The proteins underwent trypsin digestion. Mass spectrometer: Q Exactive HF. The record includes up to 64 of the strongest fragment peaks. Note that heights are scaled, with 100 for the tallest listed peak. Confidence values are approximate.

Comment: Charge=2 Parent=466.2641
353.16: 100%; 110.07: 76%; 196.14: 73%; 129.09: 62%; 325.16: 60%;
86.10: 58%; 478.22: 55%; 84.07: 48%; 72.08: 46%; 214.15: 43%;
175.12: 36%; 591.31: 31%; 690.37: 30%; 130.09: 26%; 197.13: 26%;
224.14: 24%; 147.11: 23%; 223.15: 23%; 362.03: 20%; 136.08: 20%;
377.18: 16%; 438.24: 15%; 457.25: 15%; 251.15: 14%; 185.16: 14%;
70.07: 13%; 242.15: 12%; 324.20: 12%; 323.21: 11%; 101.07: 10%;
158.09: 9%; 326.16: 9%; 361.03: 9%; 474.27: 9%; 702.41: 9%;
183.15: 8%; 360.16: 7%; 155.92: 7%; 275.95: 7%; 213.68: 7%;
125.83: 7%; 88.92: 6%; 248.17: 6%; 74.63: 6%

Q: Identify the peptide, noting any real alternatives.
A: QIVLTSDR (confidence 99%)

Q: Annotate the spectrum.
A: {"72.08": "immonium V", "86.10": "immonium L/I", "101.07": "a_1", "158.09": "y_1-NH3", "175.12": "y_1", "214.15": "a_2", "224.14": "b_2-H2O", "242.15": "b_2", "323.21": "b_3-H2O", "324.20": "b_3-NH3", "360.16": "y_3-NH3", "377.18": "y_3", "457.25": "precursor-H2O++", "478.22": "y_4", "591.31": "y_5", "690.37": "y_6"}